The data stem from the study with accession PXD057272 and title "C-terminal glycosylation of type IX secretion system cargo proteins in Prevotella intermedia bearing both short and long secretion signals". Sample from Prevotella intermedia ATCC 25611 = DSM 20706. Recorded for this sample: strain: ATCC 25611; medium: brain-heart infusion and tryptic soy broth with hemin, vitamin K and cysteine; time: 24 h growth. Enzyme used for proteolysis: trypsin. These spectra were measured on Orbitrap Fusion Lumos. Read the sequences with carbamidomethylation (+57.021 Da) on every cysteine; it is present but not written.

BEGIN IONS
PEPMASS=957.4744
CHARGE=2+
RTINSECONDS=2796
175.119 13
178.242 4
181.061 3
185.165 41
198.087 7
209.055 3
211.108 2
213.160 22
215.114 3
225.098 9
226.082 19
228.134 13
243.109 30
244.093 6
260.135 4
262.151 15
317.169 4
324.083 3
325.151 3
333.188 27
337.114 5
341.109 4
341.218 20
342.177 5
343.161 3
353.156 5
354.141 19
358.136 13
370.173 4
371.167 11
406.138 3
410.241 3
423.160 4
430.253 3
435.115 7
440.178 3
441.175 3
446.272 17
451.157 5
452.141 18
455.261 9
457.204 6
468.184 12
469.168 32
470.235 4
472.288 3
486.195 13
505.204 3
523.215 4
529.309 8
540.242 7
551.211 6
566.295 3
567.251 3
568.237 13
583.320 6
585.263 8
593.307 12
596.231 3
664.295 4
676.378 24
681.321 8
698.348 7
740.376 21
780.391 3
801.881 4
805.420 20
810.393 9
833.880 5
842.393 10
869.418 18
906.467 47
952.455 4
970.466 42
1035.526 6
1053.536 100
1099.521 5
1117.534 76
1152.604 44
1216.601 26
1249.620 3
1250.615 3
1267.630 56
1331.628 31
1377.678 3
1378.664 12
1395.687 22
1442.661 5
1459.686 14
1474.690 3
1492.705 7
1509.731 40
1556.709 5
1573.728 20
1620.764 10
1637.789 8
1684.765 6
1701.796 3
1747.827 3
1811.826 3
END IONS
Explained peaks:
ion	m/z
y1	175.119
y2	262.151
y3	333.188
y4	446.272
y5	593.307
y6	740.376
y7	869.418
y8	970.466
y9	1117.534
y10	1216.601
y11	1331.628
y12	1459.686
y13	1573.728
y14	1701.796
b2	213.160
b3	341.218
b4	455.261
b5	583.320
b6	698.348
y5-CH4SO	529.309
y6-CH4SO	676.378
y7-CH4SO	805.420
y8-CH4SO	906.467
y8-H2O	952.455
y9-CH4SO	1053.536
y9-H2O	1099.521
y10-CH4SO	1152.604
y11-CH4SO	1267.630
y12-CH4SO	1395.687
y12-NH3	1442.661
y13-CH4SO	1509.731
y13-NH3	1556.709
y14-CH4SO	1637.789
y14-NH3	1684.765
y14-H2O^2	842.393
b5-NH3	566.295
b6-NH3	681.321
b7-NH3	780.391
a2	185.165
int(VQN)	342.177
int(QDV)	343.161
int(NQD)	358.136
int(QNQ)	371.167
int(NQDV)	457.204
int(VQNQ)	470.235
int(QNQD)	486.195
Shortlist:
#1 IVQNQDVFTEFM(ox)IASR: 0.99
Modified residues: oxidation on M12 | Calculated monoisotopic mass: 1912.9353 Da | Mass error: -0.5 ppm | Observed mass: 1912.934 Da | Order not fixed by the main ion series: I1-V2